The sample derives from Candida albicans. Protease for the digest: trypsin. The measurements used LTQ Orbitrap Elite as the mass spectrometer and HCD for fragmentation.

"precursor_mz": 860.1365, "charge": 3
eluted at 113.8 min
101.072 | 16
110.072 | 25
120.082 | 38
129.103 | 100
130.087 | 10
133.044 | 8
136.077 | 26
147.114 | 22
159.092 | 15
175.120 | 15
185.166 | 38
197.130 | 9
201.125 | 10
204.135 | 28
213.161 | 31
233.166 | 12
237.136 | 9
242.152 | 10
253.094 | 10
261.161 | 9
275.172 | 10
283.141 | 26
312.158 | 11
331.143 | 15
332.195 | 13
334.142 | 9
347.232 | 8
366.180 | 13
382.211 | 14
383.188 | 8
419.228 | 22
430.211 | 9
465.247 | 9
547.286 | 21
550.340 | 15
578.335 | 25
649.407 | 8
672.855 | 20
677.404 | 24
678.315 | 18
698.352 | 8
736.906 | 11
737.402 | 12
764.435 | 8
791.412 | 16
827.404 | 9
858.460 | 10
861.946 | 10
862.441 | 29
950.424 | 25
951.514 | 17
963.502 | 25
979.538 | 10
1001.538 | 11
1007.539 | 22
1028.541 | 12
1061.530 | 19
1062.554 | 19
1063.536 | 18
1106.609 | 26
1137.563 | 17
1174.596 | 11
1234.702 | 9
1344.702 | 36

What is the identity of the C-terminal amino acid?
K = lysine.

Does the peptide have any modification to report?
The answer is no.

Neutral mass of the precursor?
Multiplying (m/z − 1.00728) by 3 gives a neutral mass of 2577.388 Da.

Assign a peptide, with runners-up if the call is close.
VILDHVSGWVKPGQVTALMGASGAGK
Estimated confidence: secure, 99%

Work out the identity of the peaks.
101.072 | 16 immonium Q
110.072 | 25 immonium H
120.082 | 38 none
129.103 | 100 y1-H2O
130.087 | 10 y1-NH3
133.044 | 8 none
136.077 | 26 none
147.114 | 22 y1
159.092 | 15 immonium W
175.120 | 15 none
185.166 | 38 a2
197.130 | 9 none
201.125 | 10 internal VT
204.135 | 28 y2
213.161 | 31 b2
233.166 | 12 none
237.136 | 9 internal HV
242.152 | 10 none
253.094 | 10 internal DH
261.161 | 9 none
275.172 | 10 y3
283.141 | 26 internal PGQ
312.158 | 11 none
331.143 | 15 internal SGW
332.195 | 13 y4
334.142 | 9 none
347.232 | 8 none
366.180 | 13 internal LDH
382.211 | 14 internal PGQV
383.188 | 8 none
419.228 | 22 y5
430.211 | 9 internal VSGW
465.247 | 9 internal LDHV
547.286 | 21 y7
550.340 | 15 a5
578.335 | 25 b5
649.407 | 8 a6
672.855 | 20 y15^2+
677.404 | 24 b6
678.315 | 18 none
698.352 | 8 none
736.906 | 11 y16^2+
737.402 | 12 y16^2+ isotope
764.435 | 8 b7
791.412 | 16 y9
827.404 | 9 none
858.460 | 10 none
861.946 | 10 none
862.441 | 29 y10
950.424 | 25 none
951.514 | 17 y20^2+
963.502 | 25 y11
979.538 | 10 a9
1001.538 | 11 none
1007.539 | 22 b9
1028.541 | 12 none
1061.530 | 19 none
1062.554 | 19 none
1063.536 | 18 none
1106.609 | 26 b10
1137.563 | 17 none
1174.596 | 11 none
1234.702 | 9 b11
1344.702 | 36 y15